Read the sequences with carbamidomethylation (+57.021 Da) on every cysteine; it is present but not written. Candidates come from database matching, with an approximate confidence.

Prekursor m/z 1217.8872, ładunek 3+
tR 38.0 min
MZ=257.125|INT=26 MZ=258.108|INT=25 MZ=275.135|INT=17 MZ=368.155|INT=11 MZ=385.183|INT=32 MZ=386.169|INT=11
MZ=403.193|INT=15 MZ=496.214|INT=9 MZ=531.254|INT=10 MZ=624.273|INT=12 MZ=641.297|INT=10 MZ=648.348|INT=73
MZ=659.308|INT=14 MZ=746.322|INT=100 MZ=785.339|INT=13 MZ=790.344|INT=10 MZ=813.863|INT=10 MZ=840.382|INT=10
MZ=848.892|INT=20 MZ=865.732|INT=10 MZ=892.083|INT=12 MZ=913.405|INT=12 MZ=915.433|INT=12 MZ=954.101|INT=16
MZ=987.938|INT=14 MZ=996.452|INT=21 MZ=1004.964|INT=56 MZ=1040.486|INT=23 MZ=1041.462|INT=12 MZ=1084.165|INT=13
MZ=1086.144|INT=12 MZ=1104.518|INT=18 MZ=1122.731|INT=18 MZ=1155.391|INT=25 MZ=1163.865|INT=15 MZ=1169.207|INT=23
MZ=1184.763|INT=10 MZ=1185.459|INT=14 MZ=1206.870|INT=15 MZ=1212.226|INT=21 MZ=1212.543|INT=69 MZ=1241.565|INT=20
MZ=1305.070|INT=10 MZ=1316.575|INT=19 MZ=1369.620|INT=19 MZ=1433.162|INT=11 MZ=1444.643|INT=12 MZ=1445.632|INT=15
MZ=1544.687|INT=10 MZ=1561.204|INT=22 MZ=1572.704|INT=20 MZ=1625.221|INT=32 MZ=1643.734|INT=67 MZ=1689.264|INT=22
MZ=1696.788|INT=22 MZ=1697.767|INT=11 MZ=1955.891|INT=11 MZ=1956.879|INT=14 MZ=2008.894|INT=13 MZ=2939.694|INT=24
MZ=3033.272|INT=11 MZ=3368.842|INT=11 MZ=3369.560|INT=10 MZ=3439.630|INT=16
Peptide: GNYAQNHQQQFQQAPSQPHQYQQQQQQQQQ [0.99]
Mods: none
Molecular formula: C153H223N53O53
Share of listed intensity explained: 52%
Backbone bonds with an ion: 15 of 29
Specificity: one end was not made by the enzyme
Order not shown by the fragments: G1-H7, Q10-F11, P15-Q17, P18-Q22
Peak labels: b14 = 1643.734, y16²⁺ = 1004.964, b27²⁺ = 1625.221, y3-H2O = 385.183, y2-H2O = 257.125, y2-NH3 = 258.108, y17²⁺ = 1040.486, y13 = 1696.788, b26²⁺ = 1561.204, b28²⁺ = 1689.264, y16-NH3²⁺ = 996.452, p-NH3³⁺ = 1212.226, y13²⁺ = 848.892, b13 = 1572.704, b11 = 1316.575, y18²⁺ = 1104.518, y2 = 275.135, y3 = 403.193, y11-NH3 = 1445.632, b17 iso1 = 1956.879, y5 = 659.308, y16 = 2008.894, b7 = 785.339, b8 = 913.405, b9 = 1041.462, b12 = 1444.643, y7 = 915.433, y3-NH3 = 386.169, b24²⁺ = 1433.162, b17 = 1955.891, b14-NH3²⁺ = 813.863, y4 = 531.254, y13-NH3²⁺ = 840.382, b22²⁺ = 1305.070

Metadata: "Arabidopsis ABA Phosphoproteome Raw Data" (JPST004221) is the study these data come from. Derived from Arabidopsis thaliana. Recorded for this sample: strain: Col-0; genotype: wild type; material: root; treatment: abscisic acid (ABA); dose: 50 µM; time: 0 min; extract: phosphopeptide enrichment (HAMMOC). Cleavage enzyme: trypsin. Acquisition details: instrument Q Exactive, fragmentation HCD.